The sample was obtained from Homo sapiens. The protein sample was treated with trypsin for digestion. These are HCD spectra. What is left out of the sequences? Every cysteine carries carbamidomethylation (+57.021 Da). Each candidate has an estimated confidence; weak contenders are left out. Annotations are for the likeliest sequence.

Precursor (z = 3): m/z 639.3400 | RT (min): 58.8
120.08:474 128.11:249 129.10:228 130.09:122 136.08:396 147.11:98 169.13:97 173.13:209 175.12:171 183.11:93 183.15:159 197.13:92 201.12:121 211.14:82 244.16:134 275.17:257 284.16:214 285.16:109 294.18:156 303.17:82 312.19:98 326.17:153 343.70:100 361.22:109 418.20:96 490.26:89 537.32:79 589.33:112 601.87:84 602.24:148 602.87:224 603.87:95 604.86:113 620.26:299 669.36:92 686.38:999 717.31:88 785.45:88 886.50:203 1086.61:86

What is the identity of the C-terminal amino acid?
Arginine (R)

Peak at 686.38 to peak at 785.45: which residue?
They sit 99.07 apart, and that matches valine (V) (residue mass 99.07).

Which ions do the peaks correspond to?
686.38 y6, 120.08 imm(F), 620.26 b5, 275.17 a2, 128.11 a1, 173.13 TV-CO internal, 886.50 y8, 175.12 y1, 183.15 PI-CO internal, 294.18 PIT-H2O internal, 326.17 DPI internal, 602.24 b5-H2O, 201.12 TV internal, 589.33 y5, 285.16 b2-H2O, 361.22 y3, 343.70 y6++, 312.19 PIT internal, 169.13 VP-CO internal, 418.20 b3, 183.11 TV-H2O internal, 197.13 VP internal, 669.36 y6-NH3, 490.26 y4, 717.31 b6, 785.45 y7, 1086.61 y10, 303.17 b2, 211.14 PI internal

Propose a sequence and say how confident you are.
(ac)-LFDSDPITVTVPVEVSR 99%